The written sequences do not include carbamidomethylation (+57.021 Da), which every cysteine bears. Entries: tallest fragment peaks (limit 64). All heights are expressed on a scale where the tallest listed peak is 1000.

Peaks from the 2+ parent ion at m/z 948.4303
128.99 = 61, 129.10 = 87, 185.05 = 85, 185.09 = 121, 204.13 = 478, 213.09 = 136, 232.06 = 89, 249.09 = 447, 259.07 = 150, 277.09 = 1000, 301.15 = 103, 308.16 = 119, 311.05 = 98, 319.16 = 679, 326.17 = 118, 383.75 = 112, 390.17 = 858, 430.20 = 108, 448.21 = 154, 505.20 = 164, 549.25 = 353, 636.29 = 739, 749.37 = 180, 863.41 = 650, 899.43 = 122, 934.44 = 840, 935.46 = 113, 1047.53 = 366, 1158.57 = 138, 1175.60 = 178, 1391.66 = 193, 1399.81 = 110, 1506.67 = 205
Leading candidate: M[+15.9949]ELDSEQLANLSTEN[+0.9840]GK (prob. 0.99)
Share of listed intensity explained: 88%
Bonds covered: 13 of 16
Protein match: Elongation factor Ts, mitochondrial (LOC113493195, A0A7E5VEY4)
Position in protein: 165-181
Measured neutral mass: 1894.846 Da
Peaks accounted for:
129.10  y1-H2O
204.13  y2
213.09  b2-CH4SO
249.09  a2
259.07  b2-H2O
277.09  b2
301.15  y3-H2O
319.16  y3
390.17  b3
430.20  y4-H2O
448.21  y4
505.20  b4
549.25  y5
636.29  y6
749.37  y7
863.41  y8
934.44  y9
1047.53  y10
1158.57  y11-NH3
1175.60  y11
1391.66  y13
1506.67  y14

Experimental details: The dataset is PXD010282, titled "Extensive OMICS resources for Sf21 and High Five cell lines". Species listed for the study: Spodoptera frugiperda and Trichoplusia ni. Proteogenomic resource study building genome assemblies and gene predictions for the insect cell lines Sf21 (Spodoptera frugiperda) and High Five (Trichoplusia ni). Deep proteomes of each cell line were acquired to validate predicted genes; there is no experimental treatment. Conditions of this sample: strain: High Five; material: cells; extract: tryptic peptides, high pH reversed-phase prefractionated; method: MaxQuant Andromeda peak list, HCD FTMS. The peptides come from proteins digested with trypsin. The peak lists were processed by MaxQuant, which moves fragments of known charge to their 1+ m/z.